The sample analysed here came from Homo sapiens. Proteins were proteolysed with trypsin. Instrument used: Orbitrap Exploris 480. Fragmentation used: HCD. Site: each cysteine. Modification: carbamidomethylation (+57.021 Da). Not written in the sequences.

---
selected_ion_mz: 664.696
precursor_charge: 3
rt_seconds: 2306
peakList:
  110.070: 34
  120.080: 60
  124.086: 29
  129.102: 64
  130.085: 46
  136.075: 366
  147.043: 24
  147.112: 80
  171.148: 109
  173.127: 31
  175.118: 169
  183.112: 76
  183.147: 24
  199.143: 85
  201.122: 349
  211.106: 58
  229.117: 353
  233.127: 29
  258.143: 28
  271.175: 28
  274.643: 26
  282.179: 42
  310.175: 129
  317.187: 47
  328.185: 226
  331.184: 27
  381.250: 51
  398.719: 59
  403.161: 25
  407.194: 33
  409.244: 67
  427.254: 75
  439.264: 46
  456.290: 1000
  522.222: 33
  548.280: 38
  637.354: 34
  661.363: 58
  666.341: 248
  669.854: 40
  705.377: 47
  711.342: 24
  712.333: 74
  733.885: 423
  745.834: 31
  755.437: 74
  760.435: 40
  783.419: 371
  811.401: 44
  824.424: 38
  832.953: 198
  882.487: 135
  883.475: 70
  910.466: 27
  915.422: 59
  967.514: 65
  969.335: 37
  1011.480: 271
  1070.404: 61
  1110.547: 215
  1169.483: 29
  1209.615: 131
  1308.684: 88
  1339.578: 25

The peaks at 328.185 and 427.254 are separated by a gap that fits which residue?
Subtraction gives 99.069, which matches the residue mass of valine (V) (99.068).

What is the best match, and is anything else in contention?
EVVVVGATNRPDALDPALR
Chance of being right: 0.99

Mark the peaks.
171.148,internal VV-CO
175.118,y1
199.143,internal VV
201.122,a2
211.106,b2-H2O
229.117,b2
271.175,y2-NH3
282.179,internal PAL
310.175,b3-H2O
328.185,b3
409.244,b4-H2O
427.254,b4
439.264,y4-NH3
456.290,y4
669.854,y12²⁺
705.377,y13²⁺
733.885,y14²⁺
783.419,y15²⁺
832.953,y16²⁺
882.487,y17²⁺
967.514,y9
1308.684,b13

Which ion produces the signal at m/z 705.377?
The peak at m/z 705.377 belongs to y13²⁺, i.e. the last 13 residues (ATNRPDALDPALR), charge 2+.